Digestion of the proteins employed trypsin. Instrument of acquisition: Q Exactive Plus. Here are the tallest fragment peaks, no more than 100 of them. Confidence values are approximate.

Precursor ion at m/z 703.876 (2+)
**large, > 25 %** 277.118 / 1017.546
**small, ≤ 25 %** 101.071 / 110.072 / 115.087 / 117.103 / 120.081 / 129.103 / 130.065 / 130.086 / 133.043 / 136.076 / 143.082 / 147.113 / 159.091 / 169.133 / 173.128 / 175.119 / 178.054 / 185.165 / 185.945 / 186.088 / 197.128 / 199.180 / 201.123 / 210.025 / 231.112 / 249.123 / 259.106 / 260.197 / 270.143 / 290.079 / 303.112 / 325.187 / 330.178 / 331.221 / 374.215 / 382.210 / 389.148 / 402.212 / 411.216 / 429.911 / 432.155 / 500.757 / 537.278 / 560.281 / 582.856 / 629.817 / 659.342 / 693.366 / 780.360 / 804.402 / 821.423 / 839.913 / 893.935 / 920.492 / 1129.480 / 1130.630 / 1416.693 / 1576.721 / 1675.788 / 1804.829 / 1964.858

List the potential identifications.
EFIPVQGVYAAGR 99%

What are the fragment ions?
* 101.071 = imm Q
* 115.087 = int. AA-CO
* 120.081 = imm F
* 136.076 = imm Y
* 143.082 = int. AA
* 169.133 = int. PV-CO
* 175.119 = y1
* 186.088 = int. QG
* 197.128 = int. PV
* 249.123 = a2
* 259.106 = b2-H2O
* 277.118 = b2
* 325.187 = int. PVQ
* 374.215 = y4
* 382.210 = int. PVQG
* 411.216 = y8++
* 537.278 = y5
* 693.366 = y7
* 804.402 = y8-NH3
* 821.423 = y8
* 920.492 = y9
* 1017.546 = y10
* 1130.630 = y11

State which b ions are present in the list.
b2.